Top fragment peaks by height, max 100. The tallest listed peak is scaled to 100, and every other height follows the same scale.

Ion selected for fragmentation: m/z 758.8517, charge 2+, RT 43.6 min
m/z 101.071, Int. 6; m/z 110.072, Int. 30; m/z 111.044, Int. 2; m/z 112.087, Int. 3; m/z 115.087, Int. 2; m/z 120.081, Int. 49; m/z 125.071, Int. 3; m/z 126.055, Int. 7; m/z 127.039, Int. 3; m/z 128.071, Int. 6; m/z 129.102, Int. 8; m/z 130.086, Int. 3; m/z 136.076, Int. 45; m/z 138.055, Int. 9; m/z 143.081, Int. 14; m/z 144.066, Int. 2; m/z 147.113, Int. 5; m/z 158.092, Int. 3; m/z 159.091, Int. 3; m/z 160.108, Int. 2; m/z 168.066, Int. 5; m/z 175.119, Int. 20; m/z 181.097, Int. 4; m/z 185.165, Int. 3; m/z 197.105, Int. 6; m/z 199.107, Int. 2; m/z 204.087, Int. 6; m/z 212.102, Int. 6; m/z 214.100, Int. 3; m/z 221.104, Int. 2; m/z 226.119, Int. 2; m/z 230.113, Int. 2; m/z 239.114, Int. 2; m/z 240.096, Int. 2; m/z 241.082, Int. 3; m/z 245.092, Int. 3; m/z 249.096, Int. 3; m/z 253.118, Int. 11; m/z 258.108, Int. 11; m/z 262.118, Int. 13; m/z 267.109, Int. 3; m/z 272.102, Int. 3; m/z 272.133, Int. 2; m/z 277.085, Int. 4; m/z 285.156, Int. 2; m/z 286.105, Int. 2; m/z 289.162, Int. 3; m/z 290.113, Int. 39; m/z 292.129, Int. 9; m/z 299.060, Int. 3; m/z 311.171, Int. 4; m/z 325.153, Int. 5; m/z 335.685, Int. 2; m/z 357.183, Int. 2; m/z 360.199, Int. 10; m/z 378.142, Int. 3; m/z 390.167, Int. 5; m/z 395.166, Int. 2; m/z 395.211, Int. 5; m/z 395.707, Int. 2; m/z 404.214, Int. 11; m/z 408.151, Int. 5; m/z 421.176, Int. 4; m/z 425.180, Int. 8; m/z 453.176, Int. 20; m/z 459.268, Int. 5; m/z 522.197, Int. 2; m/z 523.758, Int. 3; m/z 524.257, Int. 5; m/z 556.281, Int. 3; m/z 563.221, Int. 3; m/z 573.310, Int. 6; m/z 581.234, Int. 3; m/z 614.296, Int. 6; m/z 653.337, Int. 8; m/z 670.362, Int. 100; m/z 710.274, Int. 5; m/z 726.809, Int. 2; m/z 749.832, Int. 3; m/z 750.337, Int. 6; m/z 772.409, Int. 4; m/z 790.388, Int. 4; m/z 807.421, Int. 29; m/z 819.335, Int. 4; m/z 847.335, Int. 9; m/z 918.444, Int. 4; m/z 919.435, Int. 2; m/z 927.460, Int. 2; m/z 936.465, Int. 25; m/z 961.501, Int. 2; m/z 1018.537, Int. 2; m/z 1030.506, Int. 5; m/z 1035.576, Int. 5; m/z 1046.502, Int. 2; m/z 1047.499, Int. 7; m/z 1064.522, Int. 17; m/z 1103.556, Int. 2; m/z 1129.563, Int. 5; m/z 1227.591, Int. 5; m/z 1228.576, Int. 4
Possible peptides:
* [+27.9949]-NFYQEHPNVANR | 90%
Modifications: formylation on the N-terminus | Precursor mass error: +2.2 ppm | Matched intensity: 73% | Cleavages seen: 10 of 11 | Measured neutral mass: 1515.689 Da | Stretches of unproven order: N1-F2
Annotated peaks: imm. Q 101.071, imm. H 110.072, imm. R-NH3 112.087, imm. F 120.081, imm. Y 136.076, y1-NH3 158.092, y1 175.119, int(PN) 212.102, int(QE-CO) 230.113, int(EH-CO) 239.114, int(QE-H2O) 240.096, int(EH-H2O) 249.096, int(QE) 258.108, a2 262.118, int(EH) 267.109, b2-H2O 272.102, y2-NH3 272.133, int(NVA) 285.156, y2 289.162, b2 290.113, int(YQ) 292.129, int(PNV) 311.171, y6++ 335.685, y3 360.199, int(QEH) 395.166, y7++ 404.214, a3 425.180, b3 453.176, y4 459.268, y9-H2O++ 523.758, y5-NH3 556.281, b4-H2O 563.221, y5 573.310, b4 581.234, y10++ 614.296, y6-NH3 653.337, y6 670.362, b5 710.274, p-NH3++ 750.337, y7-NH3 790.388, y7 807.421, b6 847.335, y8-NH3 919.435, y8 936.465, y9-H2O 1046.502, y9-NH3 1047.499, y9 1064.522, y10 1227.591

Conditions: Material from Drosophila melanogaster was analysed. Proteins were cut into peptides with trypsin. MS/MS on Q Exactive, fragmentation by HCD.